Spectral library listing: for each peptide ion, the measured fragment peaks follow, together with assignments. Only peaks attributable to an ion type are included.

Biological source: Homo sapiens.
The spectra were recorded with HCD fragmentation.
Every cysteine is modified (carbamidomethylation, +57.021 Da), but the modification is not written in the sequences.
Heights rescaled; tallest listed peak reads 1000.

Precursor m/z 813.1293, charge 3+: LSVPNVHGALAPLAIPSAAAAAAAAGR
[169.10,18] int(AP)
[169.13,16] int(VP-28)
[173.13,20] a2
[175.12,42] y1
[183.11,16] b2-18
[183.15,77] int(PL-28)
[185.09,54] int(PS)
[185.13,15] int(AL)
[197.13,25] int(VP)
[201.12,35] b2
[211.14,96] int(PL)
[212.10,27] int(PN)
[238.12,49] int(PSA-18)
[242.15,18] int(GAL)
[256.13,62] int(PSA)
[282.18,149] b3-18
[303.18,17] y3
[311.17,22] int(VPN)
[327.17,62] int(PSAA)
[353.22,18] int(ALAP)
[374.21,32] y4
[395.26,29] int(LAPL)
[398.20,34] int(SVPN)
[429.24,17] b9-18^2
[445.25,52] y5
[469.24,27] int(PSAAAA)
[485.78,14] b10-18^2
[492.77,50] y12^2
[516.29,95] y6
[521.30,31] b11-18^2
[576.29,16] int(PNVHGA)
[578.83,35] b12^2
[587.33,139] y7
[635.37,16] b13^2
[658.36,124] y8
[670.89,17] b14^2
[729.40,115] y9
[747.42,26] b7
[800.44,91] y10
[804.44,17] b8
[875.47,42] b9
[887.47,102] y11
[966.52,29] y12-18
[970.55,42] b10-18
[984.52,1000] y12
[988.56,68] b10
[1041.59,63] b11-18
[1059.60,240] b11
[1097.60,41] y13
[1168.64,29] y14
[1269.73,36] b13
[1340.77,127] b14
[1453.85,80] b15
How sure: 99%

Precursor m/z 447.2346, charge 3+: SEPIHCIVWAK
[102.06,100] immonium E
[110.07,403] immonium H
[129.10,402] y1-18
[130.09,238] y1-17
[147.11,405] y1
[159.09,198] immonium W
[189.09,1000] a2
[201.12,592] y2-17
[217.08,426] b2
[218.15,195] y2
[348.20,80] int(PIH)
[375.21,87] y9^3
[404.23,169] y3
[411.18,86] int(IHC)
[457.24,534] y7^2
[503.30,133] y4
[508.24,80] int(PIHC)
[510.25,123] int(HCIV)
[513.78,47] y8^2
[562.30,214] y9^2
[616.38,81] y5
[617.82,35] y10-18^2
[621.32,101] int(PIHCI)
[720.38,85] int(PIHCIV)
[776.42,215] y6
[913.47,212] y7
How sure: 99%

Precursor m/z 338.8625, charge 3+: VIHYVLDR
[110.07,343] immonium H
[136.08,172] immonium Y
[158.09,40] y1-17
[175.12,393] y1
[185.17,68] a2
[213.16,14] b2
[223.16,114] int(IH-28)
[229.12,15] int(LD)
[235.14,47] int(YV-28)
[251.15,440] int(IH)
[263.14,35] int(YV)
[273.12,32] y2-17
[273.13,69] int(HY-28)
[290.15,227] y2
[301.13,125] int(HY)
[332.21,28] b3-18
[350.22,245] b3
[386.20,62] y3-17
[400.20,30] int(HYV)
[401.71,667] y6^2
[403.23,418] y3
[414.21,117] int(IHY)
[449.25,12] y7-18^2
[458.26,160] y7^2
[485.29,89] a4
[502.30,332] y4
[513.28,101] b4
[612.35,24] b5
[648.34,23] y5-17
[665.36,1000] y5
[802.42,47] y6
How sure: 99%